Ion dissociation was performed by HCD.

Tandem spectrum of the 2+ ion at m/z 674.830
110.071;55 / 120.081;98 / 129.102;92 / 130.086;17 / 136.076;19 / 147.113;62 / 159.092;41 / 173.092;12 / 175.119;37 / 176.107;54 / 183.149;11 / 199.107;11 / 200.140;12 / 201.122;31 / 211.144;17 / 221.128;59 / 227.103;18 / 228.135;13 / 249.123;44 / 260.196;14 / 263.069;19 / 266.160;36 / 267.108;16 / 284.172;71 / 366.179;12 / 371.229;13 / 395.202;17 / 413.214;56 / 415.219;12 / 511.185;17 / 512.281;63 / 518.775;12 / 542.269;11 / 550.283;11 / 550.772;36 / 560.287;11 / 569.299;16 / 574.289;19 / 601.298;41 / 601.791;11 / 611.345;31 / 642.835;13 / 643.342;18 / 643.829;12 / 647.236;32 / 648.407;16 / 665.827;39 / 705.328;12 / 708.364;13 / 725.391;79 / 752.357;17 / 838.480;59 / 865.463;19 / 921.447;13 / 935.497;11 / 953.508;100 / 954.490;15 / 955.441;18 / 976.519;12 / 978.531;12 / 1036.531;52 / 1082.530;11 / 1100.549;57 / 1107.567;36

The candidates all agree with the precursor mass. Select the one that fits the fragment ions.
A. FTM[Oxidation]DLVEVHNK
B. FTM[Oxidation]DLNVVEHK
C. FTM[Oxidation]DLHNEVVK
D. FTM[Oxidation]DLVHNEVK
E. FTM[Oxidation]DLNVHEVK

Option B: FTM[Oxidation]DLNVVEHK. The matched b and y ions number 9 for A, 13 for B, 9 for C, 9 for D and 11 for E.

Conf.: 0.99
Ion assignments:
110.071 H immonium
120.081 F immonium
129.102 y1-H2O
130.086 y1-NH3
147.113 y1
200.140 LN-CO internal
221.128 a2
228.135 LN internal
249.123 b2
263.069 M[Oxidation]D internal
266.160 y2-H2O
267.108 EH internal
284.172 y2
366.179 VEH internal
395.202 y3-H2O
413.214 y3
511.185 b4
512.281 y4
518.775 y9-CH4SO²⁺
542.269 y9-NH3²⁺
550.772 y9²⁺
569.299 y10-CH4SO²⁺
601.298 y10²⁺
611.345 y5
642.835 parent-CH4SO²⁺
643.342 parent-CH4SO²⁺ M+1
665.827 parent-H2O²⁺
708.364 y6-NH3
725.391 y6
838.480 y7
935.497 y8-H2O
953.508 y8
1082.530 y9-H2O
1100.549 y9